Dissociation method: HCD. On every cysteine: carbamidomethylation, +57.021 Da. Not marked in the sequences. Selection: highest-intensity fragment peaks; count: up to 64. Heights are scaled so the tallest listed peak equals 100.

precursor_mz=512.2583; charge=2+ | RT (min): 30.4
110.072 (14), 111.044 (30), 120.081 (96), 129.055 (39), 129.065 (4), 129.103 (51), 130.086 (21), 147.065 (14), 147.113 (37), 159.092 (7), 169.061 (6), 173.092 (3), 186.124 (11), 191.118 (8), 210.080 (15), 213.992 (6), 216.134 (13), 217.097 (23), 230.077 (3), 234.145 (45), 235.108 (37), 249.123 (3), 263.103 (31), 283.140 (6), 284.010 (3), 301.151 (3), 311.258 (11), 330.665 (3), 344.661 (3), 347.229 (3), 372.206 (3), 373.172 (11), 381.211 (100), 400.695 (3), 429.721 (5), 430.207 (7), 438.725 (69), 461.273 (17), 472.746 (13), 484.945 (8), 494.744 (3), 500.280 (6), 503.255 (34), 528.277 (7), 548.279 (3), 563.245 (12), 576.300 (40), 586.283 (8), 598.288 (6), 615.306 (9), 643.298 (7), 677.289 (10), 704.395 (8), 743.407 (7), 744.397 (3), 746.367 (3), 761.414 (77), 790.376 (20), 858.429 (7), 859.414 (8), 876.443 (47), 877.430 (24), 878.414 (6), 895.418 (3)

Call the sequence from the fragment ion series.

The precursor has m/z 512.2583 and charge 2+, which gives a neutral mass of 1022.502 Da.

y ladder, read from the C-terminal end, beginning with water plus a proton (19.018):
y1 147.113: +128.095 = K
y2 234.145: +87.032 = S
y3 347.229: +113.084 = L/I
y4 461.273: +114.044 = N
y5 576.300: +115.027 = D
y6 704.395: +128.095 = K
y7 761.414: +57.019 = G
y8 876.443: +115.029 = perhaps D
From the last y ion to the intact peptide (MH+): 147.07 = F

b series, N-terminal residue first, counted from a proton (1.007):
b2 263.103: +262.096 = possibly D + F, or M + M (order not shown)
b(n) 563.245: +300.142 = possibly H + Y, or N + W (order not shown)
b(n) 677.289: +114.044 = N
b(n) 790.376: +113.087 = L/I
How far from the last b ion to MH+ minus water? 215.12 = possibly K + S (order not shown)

Putting the steps together: F<gap 115.029>GKDNLSK. This is not a full sequence. I and L are not distinguished.

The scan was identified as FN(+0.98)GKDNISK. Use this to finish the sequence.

Gap 115.029 -> N(+0.98) (115.027)
Peptide mass: 1022.503 Da (calculated).

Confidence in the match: 0.99
Peak identities:
ion	m/z
y1	147.11
y2	234.15
y3	347.23
y4	461.27
y5	576.30
y6	704.40
y7	761.41
y7 2+	381.21
y8	876.44
y8 2+	438.73
b2	263.10
b5	563.25
b6	677.29
b7	790.38
y1-H2O	129.10
y1-NH3	130.09
y2-H2O	216.13
y7-H2O	743.41
y7-NH3	744.40
y7-H2O 2+	372.21
y8-H2O	858.43
y8-NH3	859.41
y8-H2O 2+	429.72
b4-H2O	430.21
a2	235.11
p-H2O 2+	503.26
GK internal	186.12
DN internal	230.08
N(+0.98)GK internal	301.15
imm F	120.08